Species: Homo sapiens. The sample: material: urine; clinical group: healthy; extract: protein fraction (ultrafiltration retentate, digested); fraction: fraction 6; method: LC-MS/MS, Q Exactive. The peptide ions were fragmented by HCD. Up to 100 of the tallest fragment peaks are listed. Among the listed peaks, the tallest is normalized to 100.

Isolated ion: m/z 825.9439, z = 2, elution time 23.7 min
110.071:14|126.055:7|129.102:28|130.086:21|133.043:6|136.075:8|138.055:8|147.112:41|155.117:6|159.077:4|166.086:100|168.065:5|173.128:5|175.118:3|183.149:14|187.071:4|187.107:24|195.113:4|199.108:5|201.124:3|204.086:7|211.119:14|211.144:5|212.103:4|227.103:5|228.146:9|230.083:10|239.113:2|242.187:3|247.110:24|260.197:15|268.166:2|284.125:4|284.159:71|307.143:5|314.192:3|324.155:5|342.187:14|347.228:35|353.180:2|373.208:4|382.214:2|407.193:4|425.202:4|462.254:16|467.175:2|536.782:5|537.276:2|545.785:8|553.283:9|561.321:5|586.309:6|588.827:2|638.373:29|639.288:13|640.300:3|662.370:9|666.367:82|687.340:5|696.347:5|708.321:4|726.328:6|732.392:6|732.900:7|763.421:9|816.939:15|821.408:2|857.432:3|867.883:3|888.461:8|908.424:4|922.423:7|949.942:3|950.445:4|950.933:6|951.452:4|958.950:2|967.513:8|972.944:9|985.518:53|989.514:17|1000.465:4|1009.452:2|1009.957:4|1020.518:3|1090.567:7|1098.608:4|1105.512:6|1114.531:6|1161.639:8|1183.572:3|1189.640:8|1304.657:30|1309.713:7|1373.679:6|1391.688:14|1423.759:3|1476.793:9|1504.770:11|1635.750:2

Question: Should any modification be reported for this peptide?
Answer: The answer is no.

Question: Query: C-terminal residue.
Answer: K, that is, lysine.

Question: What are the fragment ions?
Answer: 147.112: y1 +K; 260.197: y2 +L; 347.228: y3 +S; 462.254: y4 +D; 561.321: y5 +V; 662.370: y6 +T; 888.461: y8 +PE; 985.518: y9 +P; 1098.608: y10 +L; 228.146: b2 +AR; 342.187: b3 +N; 553.283: b5 +PN; 666.367: b6 +L; 763.421: b7 +P; 382.214: b7^2; 989.514: b9 +PE; 1090.567: b10 +T; 545.785: b10^2; 1189.640: b11 +V; 1304.657: b12 +D; 1391.688: b13 +S; 696.347: b13^2; 1504.770: b14 +L; 129.102: y1-18; 130.086: y1-17; 242.187: y2-18; 967.513: y9-18; 211.119: b2-17; 373.208: b7-18^2; 536.782: b10-18^2; 537.276: b10-17^2; 586.309: b11-18^2; 1373.679: b13-18; 687.340: b13-18^2; 314.192: a3; 638.373: a6; 1161.639: a11; 816.939: p-18^2; 173.128: int TV-28; 183.149: int LP-28; 195.113: int PP; 199.108: int PE-28; 201.124: int TV; 211.144: int LP; 212.103: int NP; 227.103: int PE; 324.155: int PPE; 425.202: int PPET

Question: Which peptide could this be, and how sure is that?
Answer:
  ARNPNLPPETVDSLK (0.99)

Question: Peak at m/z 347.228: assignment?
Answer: At m/z 347.228: y3, corresponding to the last 3 residues (SLK), charge 1+.

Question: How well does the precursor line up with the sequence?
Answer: Calculation gives m/z 825.9441, hence an error of -0.3 ppm.